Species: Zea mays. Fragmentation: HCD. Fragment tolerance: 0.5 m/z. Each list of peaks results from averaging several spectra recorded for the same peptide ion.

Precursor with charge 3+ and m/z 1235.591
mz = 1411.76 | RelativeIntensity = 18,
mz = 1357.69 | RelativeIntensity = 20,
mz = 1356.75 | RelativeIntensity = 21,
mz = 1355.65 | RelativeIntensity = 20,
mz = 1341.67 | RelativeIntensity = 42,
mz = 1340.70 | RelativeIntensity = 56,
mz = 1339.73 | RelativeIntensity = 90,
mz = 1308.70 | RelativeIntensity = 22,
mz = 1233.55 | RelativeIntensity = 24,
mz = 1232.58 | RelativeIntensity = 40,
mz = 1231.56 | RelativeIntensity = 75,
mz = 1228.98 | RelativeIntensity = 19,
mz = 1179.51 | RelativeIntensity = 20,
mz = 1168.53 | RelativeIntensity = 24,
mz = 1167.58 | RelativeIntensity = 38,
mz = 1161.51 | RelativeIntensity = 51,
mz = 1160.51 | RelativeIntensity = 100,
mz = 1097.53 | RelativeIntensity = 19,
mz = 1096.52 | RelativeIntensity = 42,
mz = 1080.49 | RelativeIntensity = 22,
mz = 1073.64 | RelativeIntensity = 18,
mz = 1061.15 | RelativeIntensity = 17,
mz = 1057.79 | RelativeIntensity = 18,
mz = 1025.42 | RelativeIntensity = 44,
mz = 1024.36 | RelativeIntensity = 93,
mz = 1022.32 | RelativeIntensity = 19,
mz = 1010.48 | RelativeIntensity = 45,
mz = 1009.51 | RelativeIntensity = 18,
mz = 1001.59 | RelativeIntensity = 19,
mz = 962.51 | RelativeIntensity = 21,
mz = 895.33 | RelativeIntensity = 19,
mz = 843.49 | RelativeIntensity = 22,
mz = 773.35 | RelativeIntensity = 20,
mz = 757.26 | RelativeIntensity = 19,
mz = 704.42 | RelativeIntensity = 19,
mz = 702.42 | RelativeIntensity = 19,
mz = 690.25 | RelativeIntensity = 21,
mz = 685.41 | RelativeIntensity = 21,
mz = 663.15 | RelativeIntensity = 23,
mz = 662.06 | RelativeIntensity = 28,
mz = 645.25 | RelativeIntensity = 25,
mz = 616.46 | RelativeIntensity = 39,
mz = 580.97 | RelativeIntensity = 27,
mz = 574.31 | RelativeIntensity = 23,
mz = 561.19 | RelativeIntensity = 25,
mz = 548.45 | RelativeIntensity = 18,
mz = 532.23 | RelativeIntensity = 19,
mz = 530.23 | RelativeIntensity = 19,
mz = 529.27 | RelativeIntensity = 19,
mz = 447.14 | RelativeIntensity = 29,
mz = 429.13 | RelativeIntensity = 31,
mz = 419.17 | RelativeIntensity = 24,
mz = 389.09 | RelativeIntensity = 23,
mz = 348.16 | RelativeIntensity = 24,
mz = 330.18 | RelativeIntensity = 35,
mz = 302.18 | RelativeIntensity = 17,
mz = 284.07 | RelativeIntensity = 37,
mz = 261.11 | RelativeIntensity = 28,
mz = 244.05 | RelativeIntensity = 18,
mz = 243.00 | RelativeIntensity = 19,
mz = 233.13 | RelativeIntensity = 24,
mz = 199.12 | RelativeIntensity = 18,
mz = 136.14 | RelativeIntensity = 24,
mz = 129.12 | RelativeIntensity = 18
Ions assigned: 574.31 (y4), 702.42 (y5), 962.51 (y7), 1160.51 (y9), 580.97 (y9++), 1231.56 (y10), 616.46 (y10++), 1010.48 (y17++), 1061.15 (y18++), 895.33 (b9), 1024.36 (b10), 561.19 (b11++), 843.49 (b15++), 129.12 (y1-H2O), 243.00 (y2-NH3), 429.13 (y3-NH3), 1001.59 (y17-H2O++), 532.23 (b5-NH3 or y8++), 136.14 (imm(Y)), 1025.42 (b10 M+1), 1161.51 (y9 M+1), 1232.58 (y10 M+1)
Leading candidate: KFEGSTSSAEPWYNTPYSVENVAPTM(+15.99)IQQWIK
Certainty: highly likely, 90%
Theoretical neutral mass: 3703.7505 Da; Matched intensity: 42%; Bonds covered: 10 of 31; Order not fixed by the main ion series: K1-A9, W12-N14, P16-V22, P24-T25, M26-I27, Q29-K32